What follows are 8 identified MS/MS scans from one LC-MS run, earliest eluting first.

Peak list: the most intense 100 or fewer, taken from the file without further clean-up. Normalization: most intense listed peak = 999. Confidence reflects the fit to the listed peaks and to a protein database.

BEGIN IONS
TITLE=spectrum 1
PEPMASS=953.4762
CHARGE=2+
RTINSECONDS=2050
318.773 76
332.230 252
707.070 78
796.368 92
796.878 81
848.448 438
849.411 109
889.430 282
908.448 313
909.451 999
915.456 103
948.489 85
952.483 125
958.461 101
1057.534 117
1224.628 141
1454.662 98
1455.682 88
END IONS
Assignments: 332.23 -> y3 +GKK, 849.41 -> y7, 948.49 -> y8 +V, 1224.63 -> y10 +YI, 1454.66 -> y12 +DD, 796.37 -> y13²⁺ +H, 889.43 -> y15²⁺ +SV, 958.46 -> b8, 1057.53 -> b9 +V
Best match: KSVHDDYIVC(+57.02)LEDGKK (confidence 90%)
Theoretical neutral mass: 1904.9302 Da
Error: +4.0 ppm
Organism: Brucella abortus
Neutral mass: 1904.938 Da

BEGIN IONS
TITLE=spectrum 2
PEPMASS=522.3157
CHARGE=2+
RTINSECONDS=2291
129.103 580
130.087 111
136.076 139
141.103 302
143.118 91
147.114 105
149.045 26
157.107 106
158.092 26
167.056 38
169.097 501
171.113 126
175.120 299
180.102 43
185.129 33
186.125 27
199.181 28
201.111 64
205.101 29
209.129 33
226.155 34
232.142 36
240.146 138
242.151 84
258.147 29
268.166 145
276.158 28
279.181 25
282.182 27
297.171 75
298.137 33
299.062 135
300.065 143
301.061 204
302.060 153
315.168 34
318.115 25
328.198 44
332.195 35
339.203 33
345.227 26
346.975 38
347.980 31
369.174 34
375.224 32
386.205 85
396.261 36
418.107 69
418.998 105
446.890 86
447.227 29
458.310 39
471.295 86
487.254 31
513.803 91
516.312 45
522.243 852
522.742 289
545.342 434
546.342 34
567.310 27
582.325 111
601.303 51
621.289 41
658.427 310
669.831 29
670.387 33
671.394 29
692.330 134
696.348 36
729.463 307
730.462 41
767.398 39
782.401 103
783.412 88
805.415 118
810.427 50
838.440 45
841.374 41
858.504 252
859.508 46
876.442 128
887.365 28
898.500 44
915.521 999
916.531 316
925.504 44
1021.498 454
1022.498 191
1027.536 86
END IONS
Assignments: 175.12 -> y1 +R, 232.14 -> y2 +G, 345.23 -> y3 +L, 458.31 -> y4 +L, 545.34 -> y5 +S, 658.43 -> y6 +I, 729.46 -> y7 +A, 858.50 -> y8 +E, 915.52 -> y9 +G, 186.13 -> b2 +KG, 315.17 -> b3 +E, 386.21 -> b4 +A, 158.09 -> y1-NH3, 328.20 -> y3-NH3, 898.50 -> y9-NH3, 169.10 -> b2-NH3, 298.14 -> b3-NH3, 369.17 -> b4-NH3, 513.80 -> p-NH3²⁺, 143.12 -> int. LG-CO, 171.11 -> int. LG, 185.13 -> int. AI, 546.34 -> y5 iso1, 730.46 -> y7 iso1, 859.51 -> y8 iso1, 916.53 -> y9 iso1
Best match: KGEAISLLGR (confidence 99%)
Theoretical neutral mass: 1042.6135 Da
Error: +3.2 ppm
Organism: Brucella abortus
Neutral mass: 1042.617 Da

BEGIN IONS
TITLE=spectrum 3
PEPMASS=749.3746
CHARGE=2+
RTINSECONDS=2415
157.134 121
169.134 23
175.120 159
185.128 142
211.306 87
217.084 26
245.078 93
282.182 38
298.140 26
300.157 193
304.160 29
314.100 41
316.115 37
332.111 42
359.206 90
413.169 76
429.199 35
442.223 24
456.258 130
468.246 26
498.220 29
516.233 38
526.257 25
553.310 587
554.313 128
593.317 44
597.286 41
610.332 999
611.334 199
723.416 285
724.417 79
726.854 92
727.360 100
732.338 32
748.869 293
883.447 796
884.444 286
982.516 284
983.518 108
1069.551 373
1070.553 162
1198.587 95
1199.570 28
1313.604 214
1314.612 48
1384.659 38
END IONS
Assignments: 175.12 -> y1 +R, 359.21 -> y3 +PS, 456.26 -> y4 +P, 553.31 -> y5 +P, 610.33 -> y6 +G, 723.42 -> y7 +I, 883.45 -> y8 +C(+57.02), 442.22 -> y8²⁺, 982.52 -> y9 +V, 1069.55 -> y10 +S, 1198.59 -> y11 +E, 1313.60 -> y12 +D, 1384.66 -> y13 +A, 185.13 -> b2 +LA, 300.16 -> b3 +D, 429.20 -> b4 +E, 516.23 -> b5 +S, 498.22 -> b5-H2O, 597.29 -> b6-H2O, 157.13 -> a2, 217.08 -> int. ES, 245.08 -> int. DE, 314.10 -> int. DES-H2O, 316.12 -> int. ADE, 332.11 -> int. DES, 554.31 -> y5 iso1, 611.33 -> y6 iso1, 724.42 -> y7 iso1, 884.44 -> y8 iso1, 983.52 -> y9 iso1, 1070.55 -> y10 iso1, 1314.61 -> y12 iso1
Best match: LADESVC(+57.02)IGPPPSR (confidence 99%)
Theoretical neutral mass: 1496.7293 Da
Error: +3.5 ppm
Organism: Brucella abortus
Neutral mass: 1496.735 Da

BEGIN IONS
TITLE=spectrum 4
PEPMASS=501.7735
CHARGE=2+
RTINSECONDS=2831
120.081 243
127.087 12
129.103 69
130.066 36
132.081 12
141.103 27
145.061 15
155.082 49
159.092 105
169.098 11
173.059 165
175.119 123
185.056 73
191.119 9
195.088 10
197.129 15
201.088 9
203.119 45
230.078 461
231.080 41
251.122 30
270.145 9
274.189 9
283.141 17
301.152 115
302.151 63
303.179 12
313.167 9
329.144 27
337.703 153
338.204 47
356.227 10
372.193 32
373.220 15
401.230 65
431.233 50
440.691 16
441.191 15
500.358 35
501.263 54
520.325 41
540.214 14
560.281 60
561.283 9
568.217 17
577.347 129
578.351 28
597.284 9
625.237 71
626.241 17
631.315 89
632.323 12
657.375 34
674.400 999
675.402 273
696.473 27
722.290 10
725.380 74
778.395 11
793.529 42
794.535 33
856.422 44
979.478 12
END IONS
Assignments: 175.12 -> y1 +R, 274.19 -> y2 +V, 520.33 -> y4 +FV, 577.35 -> y5 +G, 674.40 -> y6 +P, 337.70 -> y6²⁺, 173.06 -> b2 +DG, 230.08 -> b3 +G, 329.14 -> b4 +V, 356.23 -> y3-NH3, 657.38 -> y6-NH3, 145.06 -> a2, 301.15 -> a4, 127.09 -> int. PG-CO, 155.08 -> int. PG, 197.13 -> int. VP, 302.15 -> int. PGF, 120.08 -> immonium F, 231.08 -> b3 iso1, 338.20 -> y6²⁺ iso1, 578.35 -> y5 iso1, 675.40 -> y6 iso1
Best match: DGGVPGFVVR (confidence 99%)
Theoretical neutral mass: 1001.5294 Da
Error: +3.0 ppm
Organism: Brucella abortus
Neutral mass: 1001.532 Da

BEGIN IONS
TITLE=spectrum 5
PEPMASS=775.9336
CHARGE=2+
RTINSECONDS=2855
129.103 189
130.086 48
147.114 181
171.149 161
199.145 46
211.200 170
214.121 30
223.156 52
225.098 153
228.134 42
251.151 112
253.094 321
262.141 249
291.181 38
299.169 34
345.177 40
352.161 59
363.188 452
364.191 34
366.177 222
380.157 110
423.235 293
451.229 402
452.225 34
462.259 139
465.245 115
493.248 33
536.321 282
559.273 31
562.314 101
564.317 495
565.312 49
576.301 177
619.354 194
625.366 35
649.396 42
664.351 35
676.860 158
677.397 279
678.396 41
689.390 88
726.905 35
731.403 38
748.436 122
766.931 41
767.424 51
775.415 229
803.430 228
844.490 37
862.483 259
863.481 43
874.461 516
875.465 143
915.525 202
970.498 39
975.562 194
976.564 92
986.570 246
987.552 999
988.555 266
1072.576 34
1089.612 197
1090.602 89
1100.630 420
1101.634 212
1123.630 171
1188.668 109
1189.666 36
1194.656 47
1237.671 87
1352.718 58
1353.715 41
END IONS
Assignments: 147.11 -> y1 +K, 262.14 -> y2 +D, 363.19 -> y3 +T, 462.26 -> y4 +V, 576.30 -> y5 +N, 689.39 -> y6 +I, 803.43 -> y7 +N, 874.46 -> y8 +A, 987.55 -> y9 +L, 1100.63 -> y10 +L, 619.35 -> y11²⁺ +H, 1352.72 -> y12 +D, 676.86 -> y12²⁺, 199.15 -> b2 +VV, 451.23 -> b4 +DH, 564.32 -> b5 +L, 677.40 -> b6 +L, 748.44 -> b7 +A, 862.48 -> b8 +N, 975.56 -> b9 +I, 1089.61 -> b10 +N, 1188.67 -> b11 +V, 129.10 -> y1-H2O, 130.09 -> y1-NH3, 345.18 -> y3-H2O, 559.27 -> y5-NH3, 423.24 -> b8-NH3²⁺, 1072.58 -> b10-NH3, 171.15 -> a2, 536.32 -> a5, 766.93 -> p-H2O²⁺, 767.42 -> p-NH3²⁺, 214.12 -> int. NV, 223.16 -> int. HL-CO, 225.10 -> int. DH-CO, 228.13 -> int. NI, 251.15 -> int. HL, 253.09 -> int. DH, 352.16 -> int. VDH, 366.18 -> int. DHL, 465.25 -> int. VDHL, 364.19 -> y3 iso1, 678.40 -> b6 iso1, 863.48 -> b8 iso1, 875.47 -> y8 iso1, 976.56 -> b9 iso1, 988.56 -> y9 iso1, 1101.63 -> y10 iso1, 1189.67 -> b11 iso1, 1353.72 -> y12 iso1
Best match: VVDHLLANINVTDK (confidence 99%)
Theoretical neutral mass: 1549.8464 Da
Error: +4.0 ppm
Organism: Brucella abortus
Neutral mass: 1549.853 Da
Likely co-fragmented peptide: GVEAAHAALQIVSER, 2+, precursor 775.92. Ions: 731.40 -> y6, 844.49 -> y7, 915.53 -> y8, 986.57 -> y9, 1123.63 -> y10, 1194.66 -> y11

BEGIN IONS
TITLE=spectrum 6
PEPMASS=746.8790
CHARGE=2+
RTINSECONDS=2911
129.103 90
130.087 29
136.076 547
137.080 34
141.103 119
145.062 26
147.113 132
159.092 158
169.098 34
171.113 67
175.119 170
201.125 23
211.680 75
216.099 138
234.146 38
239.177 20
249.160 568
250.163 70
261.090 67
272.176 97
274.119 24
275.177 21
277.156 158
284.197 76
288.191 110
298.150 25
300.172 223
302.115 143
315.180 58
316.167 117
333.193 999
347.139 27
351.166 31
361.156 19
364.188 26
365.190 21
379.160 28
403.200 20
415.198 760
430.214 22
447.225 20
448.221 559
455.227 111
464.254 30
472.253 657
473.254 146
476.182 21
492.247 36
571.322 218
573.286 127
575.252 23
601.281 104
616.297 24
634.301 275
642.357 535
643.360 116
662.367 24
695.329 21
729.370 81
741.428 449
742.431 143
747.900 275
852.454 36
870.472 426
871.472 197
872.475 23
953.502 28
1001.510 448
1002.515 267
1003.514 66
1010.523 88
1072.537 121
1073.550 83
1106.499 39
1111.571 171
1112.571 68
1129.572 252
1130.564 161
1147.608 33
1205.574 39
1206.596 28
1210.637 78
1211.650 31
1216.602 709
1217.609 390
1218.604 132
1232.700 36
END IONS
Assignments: 175.12 -> y1 +R, 472.25 -> y4 +PAE, 571.32 -> y5 +V, 642.36 -> y6 +A, 741.43 -> y7 +V, 870.47 -> y8 +E, 1001.51 -> y9 +M, 1129.57 -> y11 +GA, 1216.60 -> y12 +S, 277.16 -> b2 +YL, 364.19 -> b3 +S, 492.25 -> b5 +GA, 455.23 -> y4-NH3, 852.45 -> y8-H2O, 403.20 -> b4-H2O, 249.16 -> a2, 464.25 -> a5, 141.10 -> int. PA-CO, 145.06 -> int. SG, 169.10 -> int. PA, 171.11 -> int. VA, 201.13 -> int. LS, 216.10 -> int. SGA, 261.09 -> int. ME, 347.14 -> int. SGAM, 136.08 -> immonium Y, 137.08 -> immonium Y iso1, 250.16 -> a2 iso1, 473.25 -> y4 iso1, 643.36 -> y6 iso1, 742.43 -> y7 iso1, 871.47 -> y8 iso1, 872.48 -> y8 iso2, 1002.52 -> y9 iso1, 1003.51 -> y9 iso2, 1217.61 -> y12 iso1, 1218.60 -> y12 iso2
Best match: YLSGAMEVAVPAER (confidence 99%)
Theoretical neutral mass: 1491.7392 Da
Error: +2.9 ppm
Organism: Brucella abortus
Neutral mass: 1491.743 Da

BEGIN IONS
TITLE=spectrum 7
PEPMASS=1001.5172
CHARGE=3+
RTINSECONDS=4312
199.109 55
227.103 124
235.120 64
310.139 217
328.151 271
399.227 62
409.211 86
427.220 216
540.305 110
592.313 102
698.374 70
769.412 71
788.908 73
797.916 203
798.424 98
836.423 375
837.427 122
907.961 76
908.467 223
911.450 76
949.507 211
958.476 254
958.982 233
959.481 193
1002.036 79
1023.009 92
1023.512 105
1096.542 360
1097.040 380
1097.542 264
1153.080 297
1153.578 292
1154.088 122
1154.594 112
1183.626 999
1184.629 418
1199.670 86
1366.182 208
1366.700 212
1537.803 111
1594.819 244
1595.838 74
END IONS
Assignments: 836.42 -> y8, 949.51 -> y9 +I, 1183.63 -> y11 +PH, 592.31 -> y11²⁺, 1537.80 -> y15, 769.41 -> y15²⁺, 1594.82 -> y16 +G, 797.92 -> y16²⁺, 907.96 -> y18²⁺ +GY, 958.48 -> y19²⁺ +T, 1023.01 -> y20²⁺ +E, 1096.54 -> y21²⁺ +F, 1153.08 -> y22²⁺ +I, 1366.18 -> y26²⁺, 698.37 -> b7, 788.91 -> y16-H2O²⁺, 199.11 -> int. PE-CO, 227.10 -> int. PE, 235.12 -> int. PH, 310.14 -> int. PET-H2O, 328.15 -> int. PET, 427.22 -> int. PETV, 540.31 -> int. PETVI, 798.42 -> y16²⁺ iso1, 837.43 -> y8 iso1, 958.98 -> y19²⁺ iso1, 959.48 -> y19²⁺ iso2, 1023.51 -> y20²⁺ iso1, 1097.04 -> y21²⁺ iso1, 1097.54 -> y21²⁺ iso2, 1153.58 -> y22²⁺ iso1, 1154.09 -> y22²⁺ iso2, 1154.59 -> y22²⁺ iso3, 1184.63 -> y11 iso1
Best match: TGLPETVIFETGYGPSGLPHIGTFGEVAR (confidence 90%)
Theoretical neutral mass: 3001.5185 Da
Error: +3.7 ppm
Organism: Brucella abortus
Neutral mass: 3001.530 Da

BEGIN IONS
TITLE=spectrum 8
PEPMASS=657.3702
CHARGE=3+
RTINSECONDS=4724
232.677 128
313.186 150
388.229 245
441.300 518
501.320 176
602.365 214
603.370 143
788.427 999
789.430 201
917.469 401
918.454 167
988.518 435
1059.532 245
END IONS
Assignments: 388.23 -> y3 +VNR, 501.32 -> y4 +I, 602.37 -> y5 +T, 788.43 -> y7 +GE, 917.47 -> y8 +E, 988.52 -> y9 +A, 1059.53 -> y10 +A, 313.19 -> int. AGLA, 603.37 -> y5 iso1, 789.43 -> y7 iso1
Best match: ASVSLVIAGLAAEGETIVNR (confidence 90%)
Theoretical neutral mass: 1969.0844 Da
Error: +2.2 ppm
Organism: Brucella abortus
Neutral mass: 1969.089 Da

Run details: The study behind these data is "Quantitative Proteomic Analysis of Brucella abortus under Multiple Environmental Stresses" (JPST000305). Organism(s): Brucella abortus. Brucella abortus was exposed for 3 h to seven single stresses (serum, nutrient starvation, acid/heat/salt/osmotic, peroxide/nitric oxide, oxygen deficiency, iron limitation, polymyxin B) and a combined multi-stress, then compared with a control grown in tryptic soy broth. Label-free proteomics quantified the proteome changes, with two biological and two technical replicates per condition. Recorded for this sample: strain: 104-M; material: cells. The proteins were cleaved with trypsin. Mass spectrometer used: Q Exactive.